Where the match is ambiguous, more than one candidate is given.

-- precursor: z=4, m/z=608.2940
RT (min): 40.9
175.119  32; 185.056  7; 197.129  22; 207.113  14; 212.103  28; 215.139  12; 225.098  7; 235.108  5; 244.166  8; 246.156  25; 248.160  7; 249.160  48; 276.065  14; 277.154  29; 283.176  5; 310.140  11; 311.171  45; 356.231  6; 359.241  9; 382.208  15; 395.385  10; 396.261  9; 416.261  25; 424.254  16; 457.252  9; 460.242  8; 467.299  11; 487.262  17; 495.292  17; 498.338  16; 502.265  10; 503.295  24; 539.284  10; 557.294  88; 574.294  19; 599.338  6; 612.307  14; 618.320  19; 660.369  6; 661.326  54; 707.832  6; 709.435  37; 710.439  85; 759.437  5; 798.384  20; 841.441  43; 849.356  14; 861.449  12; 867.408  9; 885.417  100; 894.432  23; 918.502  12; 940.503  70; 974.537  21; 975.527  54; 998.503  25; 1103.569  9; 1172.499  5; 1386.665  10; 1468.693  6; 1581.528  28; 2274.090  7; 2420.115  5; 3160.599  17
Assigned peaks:
  175.12 y1
  487.26 y4
  574.29 y5
  661.33 y6
  798.38 y7
  885.42 y8
  998.50 y9
  235.11 b2
  849.36 b7
  867.41 y8-H2O
  207.11 a2
Potential peptides: {"FSNYHAEIENNLISHSSPSQR": "99%"}
Modified residues: none | Chemical formula: C104H156N32O36 | Calculated monoisotopic mass: 2429.1360 Da | Error: +4.5 ppm | Intensity explained: 23% | Cleavages seen: 9 of 20

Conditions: Derived from Schistosoma mansoni. Experimental condition: material: esophageal fragment; time: adult, 45 days after mouse infection. Digestion protease: trypsin.